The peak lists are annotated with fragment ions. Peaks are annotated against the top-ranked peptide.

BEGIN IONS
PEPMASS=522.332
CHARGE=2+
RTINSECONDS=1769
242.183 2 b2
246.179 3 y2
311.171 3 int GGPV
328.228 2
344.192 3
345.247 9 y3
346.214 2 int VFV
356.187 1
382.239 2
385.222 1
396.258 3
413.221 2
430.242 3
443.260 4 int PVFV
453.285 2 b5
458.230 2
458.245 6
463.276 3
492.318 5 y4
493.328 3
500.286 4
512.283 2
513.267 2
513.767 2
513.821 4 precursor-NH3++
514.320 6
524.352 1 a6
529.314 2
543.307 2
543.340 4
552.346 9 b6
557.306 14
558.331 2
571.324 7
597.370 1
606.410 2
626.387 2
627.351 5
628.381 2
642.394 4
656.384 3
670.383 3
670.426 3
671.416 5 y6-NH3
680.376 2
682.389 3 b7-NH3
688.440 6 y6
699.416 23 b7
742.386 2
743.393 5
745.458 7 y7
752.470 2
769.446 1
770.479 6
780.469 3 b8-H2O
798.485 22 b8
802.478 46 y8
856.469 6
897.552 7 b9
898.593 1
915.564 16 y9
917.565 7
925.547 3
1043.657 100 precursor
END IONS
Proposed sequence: KLGGPVFVVK
Match confidence: 0.99
Next best: none found
PTMs: none
Formula: C51H86N12O11
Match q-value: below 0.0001
Source protein: Succinate--CoA ligase [ADP-forming] subunit beta (sucC, B8GYZ1)
Location: 37-46
Taxon: Caulobacter vibrioides
Observed mass: 1042.649 Da
Peptide ends: one end was not made by the enzyme

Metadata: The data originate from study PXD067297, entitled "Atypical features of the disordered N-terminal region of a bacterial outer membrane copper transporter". Taxon: Caulobacter vibrioides NA1000. enzyme=trypsin. Mass spectrometer used: timsTOF Pro.